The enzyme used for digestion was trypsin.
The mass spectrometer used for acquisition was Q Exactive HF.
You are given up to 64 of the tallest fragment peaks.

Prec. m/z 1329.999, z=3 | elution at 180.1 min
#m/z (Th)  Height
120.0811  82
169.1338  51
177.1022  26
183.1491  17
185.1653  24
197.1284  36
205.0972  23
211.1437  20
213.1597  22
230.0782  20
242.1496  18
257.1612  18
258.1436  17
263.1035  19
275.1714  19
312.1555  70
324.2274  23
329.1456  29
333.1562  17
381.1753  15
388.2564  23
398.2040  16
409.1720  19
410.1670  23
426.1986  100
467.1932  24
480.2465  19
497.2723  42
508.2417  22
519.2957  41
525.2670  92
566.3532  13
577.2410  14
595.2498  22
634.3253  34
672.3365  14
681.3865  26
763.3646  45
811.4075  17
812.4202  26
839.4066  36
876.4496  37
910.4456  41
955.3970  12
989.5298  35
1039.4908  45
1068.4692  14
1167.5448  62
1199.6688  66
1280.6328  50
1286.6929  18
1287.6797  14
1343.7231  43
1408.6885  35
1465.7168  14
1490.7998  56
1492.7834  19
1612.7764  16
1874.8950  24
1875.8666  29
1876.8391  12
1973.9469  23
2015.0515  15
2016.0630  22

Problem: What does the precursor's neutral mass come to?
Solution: Using (m/z − 1.00728) × 3, the mass is 3986.975 Da.

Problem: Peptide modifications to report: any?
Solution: Yes. To report: carbamidomethylation on C4.

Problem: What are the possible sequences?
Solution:
1. VLTC(+57.02)DLHAEQIQGFFDVPVDNVFGSPILLEDMLQK | 99%

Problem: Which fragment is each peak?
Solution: 120.0811 imm. F, 169.1338 internal-VP-CO, 177.1022 internal-GF-CO, 183.1491 internal-PI-CO, 185.1653 a2, 197.1284 internal-VP, 205.0972 internal-GF, 211.1437 internal-PI, 213.1597 b2, 230.0782 internal-DN, 242.1496 internal-QI, 257.1612 y2-H2O, 258.1436 y2-NH3, 263.1035 internal-FD, 275.1714 y2, 312.1555 internal-DVP, 324.2274 internal-PIL, 329.1456 internal-AEQ, 333.1562 internal-QGF, 388.2564 y3, 426.1986 internal-PVDN, 467.1932 internal-GFFD, 519.2957 y4, 525.2670 internal-PVDNV, 566.3532 internal-PILLE, 634.3253 y5, 672.3365 internal-PVDNVF, 681.3865 internal-PILLED, 763.3646 y6, 811.4075 a7, 839.4066 b7, 876.4496 y7, 910.4456 b8, 989.5298 y8, 1039.4908 b9, 1167.5448 b10, 1199.6688 y10, 1280.6328 b11, 1286.6929 y11, 1343.7231 y12, 1408.6885 b12, 1465.7168 b13, 1490.7998 y13, 1612.7764 b14, 1973.9469 b17, 2015.0515 y18, 2016.0630 y18 isotope

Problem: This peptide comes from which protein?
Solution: Ribose-phosphate pyrophosphokinase (prsA, B4EVR3, Proteus mirabilis), residues 125 to 159.

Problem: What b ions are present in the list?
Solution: b2, b7, b8, b9, b10, b11, b12, b13, b14 and b17.

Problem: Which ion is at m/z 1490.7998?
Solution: m/z 1490.7998 is y13: the last 13 residues (FGSPILLEDMLQK), charge 1+.